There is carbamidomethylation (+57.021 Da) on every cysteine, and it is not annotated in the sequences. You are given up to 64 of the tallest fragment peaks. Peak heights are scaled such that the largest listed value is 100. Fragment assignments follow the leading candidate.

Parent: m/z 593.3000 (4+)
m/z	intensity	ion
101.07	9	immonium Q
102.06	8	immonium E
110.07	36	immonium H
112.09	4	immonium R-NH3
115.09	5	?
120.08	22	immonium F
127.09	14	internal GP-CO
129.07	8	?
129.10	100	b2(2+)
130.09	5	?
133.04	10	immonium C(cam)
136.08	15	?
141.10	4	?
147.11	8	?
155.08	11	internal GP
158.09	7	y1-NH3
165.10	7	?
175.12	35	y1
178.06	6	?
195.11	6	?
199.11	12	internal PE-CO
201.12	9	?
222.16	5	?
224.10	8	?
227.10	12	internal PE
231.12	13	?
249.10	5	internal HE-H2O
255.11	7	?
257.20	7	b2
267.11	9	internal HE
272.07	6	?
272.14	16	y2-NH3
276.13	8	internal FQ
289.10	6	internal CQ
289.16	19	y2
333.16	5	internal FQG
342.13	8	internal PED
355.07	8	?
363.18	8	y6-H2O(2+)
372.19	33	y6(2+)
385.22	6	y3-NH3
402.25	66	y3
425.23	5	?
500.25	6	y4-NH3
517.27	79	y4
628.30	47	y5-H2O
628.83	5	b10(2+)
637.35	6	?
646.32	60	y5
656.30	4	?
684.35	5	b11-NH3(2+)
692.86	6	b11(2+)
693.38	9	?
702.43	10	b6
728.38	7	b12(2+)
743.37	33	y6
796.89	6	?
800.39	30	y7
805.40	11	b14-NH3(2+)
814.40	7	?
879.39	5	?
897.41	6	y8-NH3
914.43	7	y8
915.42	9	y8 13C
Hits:
1. KKFQGIKHECQANGPEDLNR isolated at M+1, probability 75%
2. KKFQGIKHECQAN[Deamidated]GPEDLNR, probability 15%
Protein's organism: Homo sapiens

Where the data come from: Derived from Homo sapiens. Recorded for this sample: strain: HUVEC (primary human umbilical vein endothelial cells); material: endothelial cells; treatment: interleukin 1-beta; extract: cytoplasmic fraction; method: Q Exactive, data-dependent acquisition, label-free. Protease used: trypsin. Fragmentation was done with HCD.